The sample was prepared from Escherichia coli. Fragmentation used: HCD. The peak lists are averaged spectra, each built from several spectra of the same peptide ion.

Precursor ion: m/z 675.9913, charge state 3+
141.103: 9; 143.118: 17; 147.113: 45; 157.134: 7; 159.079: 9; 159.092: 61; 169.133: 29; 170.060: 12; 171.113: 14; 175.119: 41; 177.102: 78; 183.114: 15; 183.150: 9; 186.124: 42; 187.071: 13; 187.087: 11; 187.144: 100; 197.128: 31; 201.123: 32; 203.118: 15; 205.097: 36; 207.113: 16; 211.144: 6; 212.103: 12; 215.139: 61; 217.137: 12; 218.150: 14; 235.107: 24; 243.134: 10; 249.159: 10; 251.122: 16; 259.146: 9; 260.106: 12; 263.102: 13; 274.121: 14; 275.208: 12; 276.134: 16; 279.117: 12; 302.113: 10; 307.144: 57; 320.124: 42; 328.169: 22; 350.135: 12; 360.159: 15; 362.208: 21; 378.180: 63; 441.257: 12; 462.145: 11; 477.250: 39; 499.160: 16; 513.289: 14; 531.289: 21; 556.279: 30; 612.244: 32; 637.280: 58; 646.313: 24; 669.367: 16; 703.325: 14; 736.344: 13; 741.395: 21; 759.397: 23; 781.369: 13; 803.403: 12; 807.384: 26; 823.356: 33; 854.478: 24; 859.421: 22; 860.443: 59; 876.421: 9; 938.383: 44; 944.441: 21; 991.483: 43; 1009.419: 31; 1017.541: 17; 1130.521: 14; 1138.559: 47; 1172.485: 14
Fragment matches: 378.180 y3+ | 159.092 imm(W) | 637.280 y5+ | 307.144 y2+ | 147.113 y1+ | 938.383 y7+ | 186.124 b2+ | 477.250 y4+ | 823.356 y6+ | 1009.419 y8+ | 556.279 internal PVMLD | 854.478 b8+ | 328.169 internal PVM | 741.395 b7+ | 1017.541 b9+ | 669.367 internal PVMLDL | 360.159 internal MLD | 183.114 b4-NH3++ | 1172.485 y9+ | 513.289 b5+ | 441.257 internal PVML | 350.135 internal YAD | 462.145 internal DWC(cam)
Likeliest peptide: GKPVMLDLYADWC(cam)VAC(cam)K (confidence 99%)
Calculated mass: 2024.9522 Da | Bonds covered: 12 of 16 | Order not shown by the fragments: G1-K2, P3-M5, L6-D7